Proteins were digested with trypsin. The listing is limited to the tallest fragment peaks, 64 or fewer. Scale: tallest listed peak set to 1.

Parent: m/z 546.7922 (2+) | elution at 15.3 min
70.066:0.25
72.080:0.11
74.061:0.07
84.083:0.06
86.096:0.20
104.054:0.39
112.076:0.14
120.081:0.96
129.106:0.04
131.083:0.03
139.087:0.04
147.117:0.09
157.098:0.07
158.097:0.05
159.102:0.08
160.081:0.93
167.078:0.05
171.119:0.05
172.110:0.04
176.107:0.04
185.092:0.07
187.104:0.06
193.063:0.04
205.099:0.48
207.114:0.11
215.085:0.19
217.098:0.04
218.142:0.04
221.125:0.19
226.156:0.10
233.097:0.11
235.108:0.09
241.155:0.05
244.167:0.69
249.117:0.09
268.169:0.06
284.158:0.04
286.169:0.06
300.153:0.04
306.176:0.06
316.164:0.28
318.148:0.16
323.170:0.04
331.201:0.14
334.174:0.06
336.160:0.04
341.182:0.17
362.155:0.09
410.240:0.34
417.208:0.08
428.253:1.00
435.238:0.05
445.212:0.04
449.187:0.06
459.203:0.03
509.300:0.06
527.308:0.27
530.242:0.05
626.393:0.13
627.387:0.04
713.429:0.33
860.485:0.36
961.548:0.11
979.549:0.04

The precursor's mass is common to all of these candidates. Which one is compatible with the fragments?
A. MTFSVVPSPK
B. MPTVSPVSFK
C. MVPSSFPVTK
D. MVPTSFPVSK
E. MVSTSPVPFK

Selected: A, MTFSVVPSPK. Totals of matched b and y ions: 9 for A, 2 for B, 2 for C, 2 for D and 3 for E.

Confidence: 0.99
Interpreted peaks: 70.07 = imm(P); 72.08 = imm(V); 74.06 = imm(T); 84.08 = imm(K-NH3); 104.05 = imm(M); 120.08 = imm(F); 129.11 = y1-H2O; 147.12 = y1; 157.10 = int PS-CO; 185.09 = int PS; 205.10 = a2; 207.11 = int FS-CO; 215.09 = b2-H2O; 217.10 = int FS-H2O; 226.16 = y2-H2O; 233.10 = b2; 235.11 = int FS; 244.17 = y2; 284.16 = int VPS; 316.16 = int FSV-H2O; 318.15 = int TFS-H2O; 331.20 = y3; 334.17 = int FSV; 336.16 = int TFS; 362.16 = b3-H2O; 410.24 = y4-H2O; 428.25 = y4; 449.19 = b4-H2O; 509.30 = y5-H2O; 626.39 = y6; 627.39 = y6 13C; 713.43 = y7; 860.49 = y8; 961.55 = y9